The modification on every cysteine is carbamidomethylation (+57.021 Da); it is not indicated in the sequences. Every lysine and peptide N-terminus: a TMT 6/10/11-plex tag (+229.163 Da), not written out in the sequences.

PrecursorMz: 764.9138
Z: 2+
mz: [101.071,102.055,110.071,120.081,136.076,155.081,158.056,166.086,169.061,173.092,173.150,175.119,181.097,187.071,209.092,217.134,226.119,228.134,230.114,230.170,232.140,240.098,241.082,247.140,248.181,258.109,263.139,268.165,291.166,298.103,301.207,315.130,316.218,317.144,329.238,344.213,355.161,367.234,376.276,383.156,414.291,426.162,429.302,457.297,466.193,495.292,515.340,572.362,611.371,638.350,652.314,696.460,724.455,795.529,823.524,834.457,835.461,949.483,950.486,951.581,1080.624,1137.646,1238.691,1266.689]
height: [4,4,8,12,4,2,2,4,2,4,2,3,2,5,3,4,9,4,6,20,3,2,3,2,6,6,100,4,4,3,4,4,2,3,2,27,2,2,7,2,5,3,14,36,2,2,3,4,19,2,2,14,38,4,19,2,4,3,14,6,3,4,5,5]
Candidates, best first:
* NLPGLVQEGEPF [very high, 99%]
Calculated mass: 1527.8136 Da
Share of listed intensity explained: 75%
Organism: Homo sapiens
Observed mass: 1527.813 Da
Order not shown by the fragments: P3-G4
Peak assignments:
- 101.071: imm Q
- 102.055: imm E
- 120.081: imm F
- 155.081: int. PG
- 166.086: y1
- 169.061: int. EG-H2O
- 187.071: int. EG
- 228.134: int. VQ
- 230.114: int. QE-CO
- 230.170: cleaved tag
- 240.098: int. QE-H2O
- 258.109: int. QE
- 263.139: y2
- 268.165: int. LPG
- 315.130: int. QEG
- 316.218: a1
- 344.213: b1
- 367.234: int. PGLV
- 429.302: a2
- 457.297: b2
- 495.292: int. PGLVQ
- 611.371: b4
- 696.460: a5
- 724.455: b5
- 795.529: a6
- 823.524: b6
- 951.581: b7
- 1080.624: b8
- 1137.646: b9
- 1238.691: a10
- 1266.689: b10

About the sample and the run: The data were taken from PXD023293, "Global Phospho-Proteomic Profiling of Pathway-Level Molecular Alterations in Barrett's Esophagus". The sample material stems from Homo sapiens. Protein cleavage by trypsin. The data come from Q Exactive HF-X. Fragment peaks have been charge-reduced to 1+ wherever their charge could be determined.